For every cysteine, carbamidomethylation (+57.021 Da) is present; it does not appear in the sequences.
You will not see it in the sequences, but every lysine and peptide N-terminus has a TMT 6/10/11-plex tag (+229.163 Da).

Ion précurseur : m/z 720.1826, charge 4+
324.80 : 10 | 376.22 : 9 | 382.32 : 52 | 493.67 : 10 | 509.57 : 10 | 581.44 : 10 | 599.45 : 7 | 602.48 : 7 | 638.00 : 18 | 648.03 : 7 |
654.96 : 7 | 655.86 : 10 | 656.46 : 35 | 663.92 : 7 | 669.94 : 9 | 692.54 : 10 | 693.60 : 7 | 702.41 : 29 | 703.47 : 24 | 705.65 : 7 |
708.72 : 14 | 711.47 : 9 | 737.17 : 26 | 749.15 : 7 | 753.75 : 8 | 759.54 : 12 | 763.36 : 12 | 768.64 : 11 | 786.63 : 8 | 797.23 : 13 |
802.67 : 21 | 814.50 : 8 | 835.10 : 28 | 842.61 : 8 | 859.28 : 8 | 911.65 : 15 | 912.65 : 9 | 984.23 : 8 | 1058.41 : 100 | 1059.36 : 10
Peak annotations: 376.22 [y1 +K]; 602.48 [y3 +LL]; 814.50 [y5 +LV]; 911.65 [y6 +P]; 708.72 [y8²⁺ +FK]; 737.17 [y9²⁺ +G]; 802.67 [y10²⁺ +M]; 859.28 [y11²⁺ +L]; 1058.41 [y15²⁺]; 324.80 [b3²⁺ +RFD]; 763.36 [b4 +D]; 382.32 [b4²⁺]; 581.44 [b8²⁺]; 638.00 [b9²⁺ +L]; 984.23 [b13²⁺]; 656.46 [b13³⁺]; 759.54 [b16³⁺ +PLV]; 835.10 [b18³⁺ +LL]; 797.23 [b17³⁺ or b12-NH3²⁺]; 912.65 [y6 M+1]
Top hit: RFDDPGLMLMGFKPLVLLK (almost certain, 99%)
Modified residues: only the fixed ones; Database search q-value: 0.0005; Source protein: X-ray repair cross-complementing protein 6 (XRCC6, P12956); Protein positions: 339-357; Taxon: Homo sapiens; Neutral mass: 2876.701 Da

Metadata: The sample under study is from Homo sapiens. Sample conditions: fraction: 18. Protease: trypsin. Recorded with CID fragmentation (instrument: Orbitrap Fusion Lumos). Fragments were measured at unit resolution, so match them within 0.5 m/z.